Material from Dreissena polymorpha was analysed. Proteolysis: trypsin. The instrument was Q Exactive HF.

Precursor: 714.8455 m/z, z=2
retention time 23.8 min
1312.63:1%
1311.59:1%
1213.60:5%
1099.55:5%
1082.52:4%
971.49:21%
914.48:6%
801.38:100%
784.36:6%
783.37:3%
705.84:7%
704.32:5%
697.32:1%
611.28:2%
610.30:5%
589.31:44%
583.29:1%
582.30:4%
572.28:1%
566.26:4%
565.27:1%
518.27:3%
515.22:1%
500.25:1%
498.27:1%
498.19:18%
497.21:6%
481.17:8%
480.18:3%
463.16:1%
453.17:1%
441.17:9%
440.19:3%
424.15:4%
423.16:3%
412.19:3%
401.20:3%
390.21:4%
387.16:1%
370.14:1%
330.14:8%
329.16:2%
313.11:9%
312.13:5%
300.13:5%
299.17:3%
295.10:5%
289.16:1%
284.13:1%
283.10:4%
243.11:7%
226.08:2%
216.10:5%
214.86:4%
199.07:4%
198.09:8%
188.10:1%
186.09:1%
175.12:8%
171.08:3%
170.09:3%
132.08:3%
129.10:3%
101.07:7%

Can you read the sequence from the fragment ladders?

The precursor ion (m/z 714.8455, charge 2+) has a neutral mass of 1427.676 Da.

y-ion ladder, read starting at the C-terminus, from H2O plus a proton (19.018):
y1 175.12: +156.10 = R
y2 289.16: +114.04 = N
y3 390.21: +101.05 = T
y4 518.27: +128.06 = Q
y5 589.31: +71.04 = A
y7 801.38: +212.07 = a mass that would fit D + P
y8 914.48: +113.10 = L/I
y9 971.49: +57.01 = G
y10 1099.55: +128.06 = Q
y11 1213.60: +114.05 = N
The whole peptide (MH+) lies 215.08 above the last y ion, matching a mass that would fit N + T, or Q + S

The b ions, taken from the N-terminus, build up from a proton (1.007):
b2 216.10: +215.09 = a mass that would fit N + T, or Q + S
b3 330.14: +114.04 = N
b5 515.22: +185.08 = a mass that would fit A + N, or G + Q

From these steps alone: [gap 215.09]NQGL[gap 212.07]AQTNR. Read L as L or I.

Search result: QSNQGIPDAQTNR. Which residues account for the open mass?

215.09: QS, 215.091 by calculation
212.07: PD, 212.080 by calculation
Peptide mass: 1427.675 Da (calculated).

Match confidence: confident
Annotated peaks: 175.12 [y1] | 289.16 [y2] | 390.21 [y3] | 518.27 [y4] | 589.31 [y5] | 801.38 [y7] | 401.20 [y7 2+] | 914.48 [y8] | 971.49 [y9] | 1099.55 [y10] | 1213.60 [y11] | 216.10 [b2] | 330.14 [b3] | 515.22 [b5] | 500.25 [y4-H2O] | 572.28 [y5-NH3] | 783.37 [y7-H2O] | 784.36 [y7-NH3] | 1082.52 [y10-NH3] | 198.09 [b2-H2O] | 199.07 [b2-NH3] | 312.13 [b3-H2O] | 313.11 [b3-NH3] | 440.19 [b4-H2O] | 441.17 [b4-NH3] | 497.21 [b5-H2O] | 498.19 [b5-NH3] | 610.30 [b6-H2O] | 611.28 [b6-NH3] | 101.07 [a1] | 188.10 [a2] | 705.84 [precursor-H2O 2+] | 186.09 [internal QG] | 243.11 [internal NQ] | 284.13 [internal PDA] | 299.17 [internal QGI] | 300.13 [internal NQG] | 387.16 [internal SNQG]